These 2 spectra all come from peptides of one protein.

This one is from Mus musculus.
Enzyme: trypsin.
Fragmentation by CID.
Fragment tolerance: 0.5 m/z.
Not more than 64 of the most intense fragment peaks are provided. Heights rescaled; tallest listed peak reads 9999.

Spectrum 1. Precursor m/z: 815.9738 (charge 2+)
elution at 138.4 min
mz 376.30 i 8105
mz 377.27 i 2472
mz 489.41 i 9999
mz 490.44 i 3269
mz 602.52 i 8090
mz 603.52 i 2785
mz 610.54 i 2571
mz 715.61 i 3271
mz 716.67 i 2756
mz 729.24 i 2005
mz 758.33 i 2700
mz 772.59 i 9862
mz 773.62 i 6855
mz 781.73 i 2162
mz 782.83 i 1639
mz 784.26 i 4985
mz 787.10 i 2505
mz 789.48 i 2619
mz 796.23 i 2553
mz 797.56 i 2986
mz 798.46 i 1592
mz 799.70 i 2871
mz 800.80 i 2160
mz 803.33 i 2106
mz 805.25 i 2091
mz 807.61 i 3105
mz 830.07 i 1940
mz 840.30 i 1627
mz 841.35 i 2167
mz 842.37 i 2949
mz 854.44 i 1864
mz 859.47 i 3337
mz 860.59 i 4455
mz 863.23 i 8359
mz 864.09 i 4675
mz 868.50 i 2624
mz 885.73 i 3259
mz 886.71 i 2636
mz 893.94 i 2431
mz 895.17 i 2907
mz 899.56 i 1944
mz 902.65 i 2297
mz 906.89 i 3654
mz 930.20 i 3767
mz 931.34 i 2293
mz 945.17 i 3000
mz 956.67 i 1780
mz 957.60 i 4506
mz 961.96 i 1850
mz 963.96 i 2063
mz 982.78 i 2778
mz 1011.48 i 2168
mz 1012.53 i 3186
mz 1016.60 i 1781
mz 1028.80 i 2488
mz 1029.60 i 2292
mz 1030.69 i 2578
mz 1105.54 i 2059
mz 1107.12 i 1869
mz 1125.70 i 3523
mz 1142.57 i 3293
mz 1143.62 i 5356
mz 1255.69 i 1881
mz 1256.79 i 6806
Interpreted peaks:
m/z 489.41: y2+
m/z 772.59: y5+
m/z 376.30: y1+
m/z 602.52: y3+
m/z 859.47: b8+
m/z 1142.57: b11+
m/z 715.61: y4+
m/z 490.44: y2+ isotope
m/z 885.73: y6+
m/z 842.37: b8-NH3+
m/z 603.52: y3+ isotope
m/z 377.27: y1+ isotope
m/z 1011.48: b10-H2O+
m/z 841.35: b8-H2O+
m/z 1255.69: b12+
m/z 956.67: y7+
Peptide call: ESVC[+57.0215]QAALGLILK[+229.1629]
Reliability: very strong

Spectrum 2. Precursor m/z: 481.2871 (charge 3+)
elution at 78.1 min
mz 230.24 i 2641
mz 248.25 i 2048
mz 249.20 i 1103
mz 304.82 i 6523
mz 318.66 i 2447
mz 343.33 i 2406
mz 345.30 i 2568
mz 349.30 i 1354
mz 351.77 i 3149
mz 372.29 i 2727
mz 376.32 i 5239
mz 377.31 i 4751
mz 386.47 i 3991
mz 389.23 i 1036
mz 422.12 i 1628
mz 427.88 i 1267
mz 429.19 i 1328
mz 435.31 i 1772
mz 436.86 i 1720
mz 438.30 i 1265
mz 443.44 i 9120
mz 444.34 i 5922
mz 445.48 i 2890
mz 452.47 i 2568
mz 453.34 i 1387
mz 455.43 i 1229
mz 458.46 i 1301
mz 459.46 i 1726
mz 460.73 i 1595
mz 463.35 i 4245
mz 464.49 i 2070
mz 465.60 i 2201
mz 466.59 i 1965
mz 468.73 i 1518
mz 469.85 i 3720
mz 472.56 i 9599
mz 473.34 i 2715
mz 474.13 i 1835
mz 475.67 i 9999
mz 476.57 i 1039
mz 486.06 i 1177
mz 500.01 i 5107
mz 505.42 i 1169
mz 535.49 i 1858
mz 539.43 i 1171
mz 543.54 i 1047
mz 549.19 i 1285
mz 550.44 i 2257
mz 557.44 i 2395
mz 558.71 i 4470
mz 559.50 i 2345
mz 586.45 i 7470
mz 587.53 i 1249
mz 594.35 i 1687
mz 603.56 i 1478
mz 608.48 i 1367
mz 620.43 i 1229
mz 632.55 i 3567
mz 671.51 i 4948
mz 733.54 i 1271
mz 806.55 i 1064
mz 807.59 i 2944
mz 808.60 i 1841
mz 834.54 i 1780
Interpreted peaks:
m/z 475.67: precursor-H2O+++
m/z 443.44: b5++
m/z 304.82: b3++
m/z 500.01: b6++
m/z 671.51: y6+
m/z 386.47: b4++
m/z 345.30: y3+
m/z 452.47: a2+
m/z 343.33: b1+
m/z 557.44: y5+
m/z 550.44: y9++
m/z 834.54: y7+
m/z 608.48: b3+
Peptide call: [+229.1629]-LHQYNIVGLR
Reliability: very strong

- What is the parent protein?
  Methylcrotonoyl-CoA carboxylase subunit alpha, mitochondrial (Mccc1, Q99MR8).

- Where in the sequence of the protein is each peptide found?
  LHQYNIVGLR (451-460), ESVCQAALGLILK (502-514).

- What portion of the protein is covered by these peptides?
  23 of 717 residues (3%).